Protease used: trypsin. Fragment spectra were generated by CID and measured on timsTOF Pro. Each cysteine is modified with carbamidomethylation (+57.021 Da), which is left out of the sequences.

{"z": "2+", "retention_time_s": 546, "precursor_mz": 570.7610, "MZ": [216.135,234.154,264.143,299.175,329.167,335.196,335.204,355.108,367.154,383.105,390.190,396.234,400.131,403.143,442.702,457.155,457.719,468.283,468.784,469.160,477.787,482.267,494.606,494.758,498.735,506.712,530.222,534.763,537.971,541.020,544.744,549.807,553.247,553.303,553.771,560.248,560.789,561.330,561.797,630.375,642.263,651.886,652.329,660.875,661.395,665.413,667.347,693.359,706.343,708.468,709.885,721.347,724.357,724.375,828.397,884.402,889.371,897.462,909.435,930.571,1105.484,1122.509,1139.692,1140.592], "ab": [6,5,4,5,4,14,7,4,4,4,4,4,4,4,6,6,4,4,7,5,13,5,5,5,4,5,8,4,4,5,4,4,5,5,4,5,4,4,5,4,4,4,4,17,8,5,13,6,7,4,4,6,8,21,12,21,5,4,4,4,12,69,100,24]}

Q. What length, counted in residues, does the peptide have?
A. It contains 10 residues.

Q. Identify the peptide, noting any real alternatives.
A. QQCGGQFTSK (almost certain)

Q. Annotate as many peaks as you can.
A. 724.375 [y7], 884.402 [y8], 335.196 [y3], 667.347 [y6], 457.155 [b4-NH3], 442.702 [y8 2+], 216.135 [y2-H2O], 889.371 [b8-H2O], 482.267 [y4], 400.131 [b3-NH3]

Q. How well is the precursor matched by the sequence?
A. Referenced to the computed m/z of 570.7588, the error is +3.9 ppm.